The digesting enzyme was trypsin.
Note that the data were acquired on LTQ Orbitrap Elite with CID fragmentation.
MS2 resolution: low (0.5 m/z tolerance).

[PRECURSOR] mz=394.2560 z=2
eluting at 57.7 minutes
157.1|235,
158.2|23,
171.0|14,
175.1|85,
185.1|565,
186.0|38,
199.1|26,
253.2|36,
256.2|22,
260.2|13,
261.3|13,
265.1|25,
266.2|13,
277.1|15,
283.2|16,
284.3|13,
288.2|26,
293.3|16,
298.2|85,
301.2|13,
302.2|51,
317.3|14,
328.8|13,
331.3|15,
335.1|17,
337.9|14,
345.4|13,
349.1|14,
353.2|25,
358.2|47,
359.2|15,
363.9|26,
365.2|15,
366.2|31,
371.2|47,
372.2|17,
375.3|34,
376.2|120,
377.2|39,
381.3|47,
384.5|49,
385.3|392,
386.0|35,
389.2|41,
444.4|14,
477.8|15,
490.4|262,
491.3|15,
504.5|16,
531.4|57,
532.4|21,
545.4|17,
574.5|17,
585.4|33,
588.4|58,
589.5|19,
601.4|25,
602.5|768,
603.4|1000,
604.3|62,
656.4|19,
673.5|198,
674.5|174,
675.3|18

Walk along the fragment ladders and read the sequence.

The 2+ precursor at m/z 394.2560 corresponds to a neutral mass of 786.497 Da.

The y series goes from the C-terminus, and its starting value is water plus a proton (19.018):
y1 175.1: +156.1 = R
y3 389.2: +214.1 = tentatively D + V, or L/I + T, order unknown
y4 490.4: +101.2 = T
y5 603.4: +113.0 = L/I
y6 674.5: +71.1 = A
Step from the final y ion to the whole peptide (MH+): 113.0 = L/I

Series: b; read from: N-terminus; start: a proton (1.007):
b2 185.1: +184.1 = tentatively A + L/I, or P + S, order unknown
b3 298.2: +113.1 = L/I

These steps get as far as LALT[214.1]R, leaving the gaps open. Mass does not tell L from I, so L stands for either.

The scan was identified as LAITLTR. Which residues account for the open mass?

214.1: LT, 214.132 by calculation
Calculated mass 786.496 Da; observed 786.497 Da.

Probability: 0.95
Interpreted peaks: 157.1 = a2 or y1-H2O, 175.1 = y1, 185.1 = b2, 298.2 = b3, 302.2 = y5++, 381.3 = b4-H2O, 385.3 = precursor-H2O++, 389.2 = y3, 490.4 = y4, 491.3 = y4 isotope, 603.4 = y5, 604.3 = y5 isotope, 674.5 = y6, 675.3 = y6 isotope